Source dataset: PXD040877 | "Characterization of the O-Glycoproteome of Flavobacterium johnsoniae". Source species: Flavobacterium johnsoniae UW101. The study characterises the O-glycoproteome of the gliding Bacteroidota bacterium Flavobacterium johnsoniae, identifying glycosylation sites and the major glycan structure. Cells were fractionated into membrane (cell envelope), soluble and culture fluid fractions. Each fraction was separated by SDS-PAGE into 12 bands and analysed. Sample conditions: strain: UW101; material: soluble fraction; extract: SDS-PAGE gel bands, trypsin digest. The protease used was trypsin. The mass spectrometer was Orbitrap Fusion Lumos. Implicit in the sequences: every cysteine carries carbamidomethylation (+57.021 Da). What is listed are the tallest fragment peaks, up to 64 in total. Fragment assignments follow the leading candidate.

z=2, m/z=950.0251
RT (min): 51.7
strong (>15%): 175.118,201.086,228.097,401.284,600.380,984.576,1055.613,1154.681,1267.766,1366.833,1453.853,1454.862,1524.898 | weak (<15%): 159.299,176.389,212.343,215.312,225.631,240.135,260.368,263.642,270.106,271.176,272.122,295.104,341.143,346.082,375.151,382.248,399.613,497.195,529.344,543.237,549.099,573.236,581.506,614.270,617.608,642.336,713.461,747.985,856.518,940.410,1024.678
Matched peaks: 175.118: y1 +R, 401.284: y3 +LI, 529.344: y4 +Q, 600.380: y5 +A, 713.461: y6 +I, 856.518: y7 +E(+14.02), 984.576: y8 +Q, 1055.613: y9 +A, 1154.681: y10 +V, 1267.766: y11 +I, 1366.833: y12 +V, 1453.853: y13 +S, 1524.898: y14 +A, 375.151: b4, 271.176: y2-NH3, 228.097: b3-H2O, 614.270: b7-H2O, 201.086: AE internal, 272.122: QE(+14.02) internal, 1454.862: y13 isotope
Proposed sequence: SSAEASVIVAQE(+14.02)IAQLIR [high]
PTMs: methylation on E12 | Chemical formula: C82H143N23O28 | Mass error: -6.1 ppm | Share of listed intensity explained: 72% | Backbone bonds with an ion: 13 of 17 | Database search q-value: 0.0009 | Neutral mass: 1898.036 Da